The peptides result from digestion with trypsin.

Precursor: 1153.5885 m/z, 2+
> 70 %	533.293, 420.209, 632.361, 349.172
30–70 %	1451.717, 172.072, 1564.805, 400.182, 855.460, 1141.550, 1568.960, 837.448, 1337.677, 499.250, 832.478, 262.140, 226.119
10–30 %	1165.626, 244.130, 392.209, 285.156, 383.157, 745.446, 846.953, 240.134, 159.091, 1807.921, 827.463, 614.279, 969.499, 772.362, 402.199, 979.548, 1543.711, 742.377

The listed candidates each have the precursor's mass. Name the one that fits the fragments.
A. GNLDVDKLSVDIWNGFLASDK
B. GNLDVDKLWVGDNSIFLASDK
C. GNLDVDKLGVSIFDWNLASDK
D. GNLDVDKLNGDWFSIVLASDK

Answer: D
Number of matched b and y ions: 15 for A, 15 for B, 15 for C and 23 for D.

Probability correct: 0.99
Fragment ions:
immonium W 159.091
b2 172.072
y2-H2O 244.130
y2 262.140
b3 285.156
y3 349.172
b4-NH3 383.157
b4 400.182
y4-H2O 402.199
y4 420.209
b5 499.250
y5 533.293
b6 614.279
y6 632.361
b7 742.377
y7 745.446
b14-H2O^2 772.362
a8 827.463
y8 832.478
b8-H2O 837.448
y15^2 846.953
b8 855.460
b9 969.499
y9 979.548
b11 1141.550
y10 1165.626
y12 1337.677
y13 1451.717
b14-H2O 1543.711
y14 1564.805
y16 1807.921